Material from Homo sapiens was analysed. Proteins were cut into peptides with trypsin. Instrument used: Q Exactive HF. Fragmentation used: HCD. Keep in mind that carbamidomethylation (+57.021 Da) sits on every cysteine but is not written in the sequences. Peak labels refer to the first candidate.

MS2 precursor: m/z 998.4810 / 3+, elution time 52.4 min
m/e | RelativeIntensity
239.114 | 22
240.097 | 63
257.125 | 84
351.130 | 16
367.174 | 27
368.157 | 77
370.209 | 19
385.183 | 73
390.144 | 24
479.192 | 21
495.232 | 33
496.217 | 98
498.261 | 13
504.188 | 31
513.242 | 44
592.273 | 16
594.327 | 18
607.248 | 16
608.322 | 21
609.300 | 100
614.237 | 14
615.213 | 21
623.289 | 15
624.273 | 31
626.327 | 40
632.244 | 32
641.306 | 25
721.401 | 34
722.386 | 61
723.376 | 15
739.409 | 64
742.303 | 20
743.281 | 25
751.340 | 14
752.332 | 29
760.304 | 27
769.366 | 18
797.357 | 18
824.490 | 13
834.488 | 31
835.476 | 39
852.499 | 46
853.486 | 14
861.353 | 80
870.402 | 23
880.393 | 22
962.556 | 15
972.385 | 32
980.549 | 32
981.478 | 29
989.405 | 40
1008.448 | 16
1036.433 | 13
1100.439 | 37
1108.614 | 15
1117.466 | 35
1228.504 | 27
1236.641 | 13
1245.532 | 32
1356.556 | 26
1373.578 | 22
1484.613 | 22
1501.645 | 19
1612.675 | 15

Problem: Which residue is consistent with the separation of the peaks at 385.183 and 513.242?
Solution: The match is glutamine (Q): gap 128.059, residue mass 128.059.

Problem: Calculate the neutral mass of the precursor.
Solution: Subtract 1.00728 from the m/z and multiply the result by 3: 2992.421 Da.

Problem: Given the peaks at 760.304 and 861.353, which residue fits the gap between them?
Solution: The separation is 101.049, consistent with threonine (T) at residue mass 101.048.

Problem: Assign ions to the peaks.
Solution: 609.30: b5-NH3; 496.22: b4-NH3; 257.13: b2; 861.35: y7; 368.16: b3-NH3; 385.18: b3; 739.41: b6; 240.10: b2-NH3; 722.39: b6-NH3; 852.50: b7; 513.24: b4; 626.33: b5; 989.41: y8; 835.48: b7-NH3; 1100.44: y9-NH3; 1117.47: y9; 721.40: b6-H2O; 495.23: b4-H2O; 972.39: y8-NH3; 1245.53: y10; 632.24: y5; 980.55: b8; 504.19: y4; 834.49: b7-H2O; 1228.50: y10-NH3; 760.30: y6; 367.17: b3-H2O; 1356.56: y11-NH3; 743.28: y6-NH3; 390.14: y3; 239.11: b2-H2O; 1484.61: y12-NH3; 1373.58: y11; 615.21: y5-NH3; 608.32: b5-H2O; 370.21: int(QQL); 1501.65: y12; 797.36: y7-CH4SO; 1108.61: b9; 1612.68: y13-NH3; 614.24: y5-H2O

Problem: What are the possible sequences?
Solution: QQQQLLIQQQQQQQQQQTQQNHM(+15.99)S
Confidence: 0.99
Also possible: none found

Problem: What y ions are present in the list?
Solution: y3, y4, y5, y6, y7, y8, y9, y10, y11 and y12.

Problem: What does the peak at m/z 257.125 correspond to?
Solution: At m/z 257.125 the ion is b2, which denotes the first 2 residues (QQ), charge 1+.

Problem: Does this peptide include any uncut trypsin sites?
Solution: No.

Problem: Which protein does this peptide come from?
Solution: Protein lin-7 homolog A (LIN7A, O14910), residues 210 to 233.